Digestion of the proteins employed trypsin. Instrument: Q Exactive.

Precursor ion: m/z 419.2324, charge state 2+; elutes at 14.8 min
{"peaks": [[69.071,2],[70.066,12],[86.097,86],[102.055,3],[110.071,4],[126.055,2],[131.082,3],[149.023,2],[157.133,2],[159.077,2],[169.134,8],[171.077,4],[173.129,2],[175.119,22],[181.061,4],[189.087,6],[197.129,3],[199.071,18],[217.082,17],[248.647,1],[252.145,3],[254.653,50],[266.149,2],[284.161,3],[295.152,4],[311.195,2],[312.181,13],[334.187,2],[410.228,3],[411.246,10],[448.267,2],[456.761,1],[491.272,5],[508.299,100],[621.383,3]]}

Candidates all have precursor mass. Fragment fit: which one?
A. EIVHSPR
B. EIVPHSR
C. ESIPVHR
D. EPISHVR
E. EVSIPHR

The answer is C. Match counts for b and y ions: 1 for A, 1 for B, 8 for C, 2 for D and 2 for E.

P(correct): 99%
Peak annotations:
m/z 508.299: y4
m/z 86.097: immonium L/I
m/z 254.653: y4^2
m/z 175.119: y1
m/z 199.071: b2-H2O
m/z 217.082: b2
m/z 312.181: y2
m/z 70.066: immonium P
m/z 411.246: y3
m/z 169.134: int(PV-CO)
m/z 189.087: a2
m/z 491.272: y4-NH3
m/z 295.152: y2-NH3
m/z 110.071: immonium H
m/z 410.228: precursor-H2O^2
m/z 621.383: y5
m/z 102.055: a1
m/z 197.129: int(PV)
m/z 334.187: int(PVH)
m/z 311.195: y5^2